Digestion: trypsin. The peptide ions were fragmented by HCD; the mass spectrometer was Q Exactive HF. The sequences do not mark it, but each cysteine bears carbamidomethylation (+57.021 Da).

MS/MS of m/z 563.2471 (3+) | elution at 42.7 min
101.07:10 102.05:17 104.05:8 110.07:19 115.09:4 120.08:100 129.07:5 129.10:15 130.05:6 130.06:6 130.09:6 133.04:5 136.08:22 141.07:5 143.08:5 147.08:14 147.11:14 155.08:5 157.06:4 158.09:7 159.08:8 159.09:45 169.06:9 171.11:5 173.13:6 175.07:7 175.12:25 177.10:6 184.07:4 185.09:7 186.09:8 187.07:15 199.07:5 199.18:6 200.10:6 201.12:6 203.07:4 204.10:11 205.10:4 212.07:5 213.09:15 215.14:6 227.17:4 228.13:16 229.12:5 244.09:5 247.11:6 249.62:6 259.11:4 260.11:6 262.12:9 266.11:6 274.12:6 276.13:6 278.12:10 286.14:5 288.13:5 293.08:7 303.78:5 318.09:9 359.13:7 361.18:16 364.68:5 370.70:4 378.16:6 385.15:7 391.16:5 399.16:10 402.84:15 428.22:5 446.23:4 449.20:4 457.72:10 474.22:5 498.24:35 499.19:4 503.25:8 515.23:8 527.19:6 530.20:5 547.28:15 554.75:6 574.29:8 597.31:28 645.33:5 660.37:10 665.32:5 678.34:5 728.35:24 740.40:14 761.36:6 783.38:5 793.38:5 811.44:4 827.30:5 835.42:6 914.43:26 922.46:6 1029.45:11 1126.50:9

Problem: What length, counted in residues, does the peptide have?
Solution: 14 residues.

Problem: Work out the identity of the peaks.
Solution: {"y(1) +R": 175.12, "y(3) +AD": 361.18, "y(4) +H": 498.24, "y(4)++": 249.62, "y(5) +V": 597.31, "y(6) +M": 728.35, "y(6)++": 364.68, "y(7) +W": 914.43, "y(7)++": 457.72, "y(8) +D": 1029.45, "y(8)++": 515.23, "y(9) +P": 1126.50, "b(2) +EG": 187.07, "y(1)-NH3": 158.09, "y(7)-NH3++": 449.20, "y(9)-H2O++": 554.75, "b(2)-H2O": 169.06, "a(1)": 102.05, "a(2)": 159.08, "internal-GF-CO": 177.10, "internal-PD-CO": 185.09, "internal-GF": 205.10, "internal-PD": 213.09, "internal-FN": 262.12, "internal-PDW": 399.16, "internal-PDWM": 530.20, "Imm-M": 104.05, "Imm-H": 110.07, "Imm-F": 120.08, "Imm-W": 159.09}

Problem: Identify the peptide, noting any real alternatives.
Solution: EGFNNPDWMVHADR
Assignment confidence: high, 99%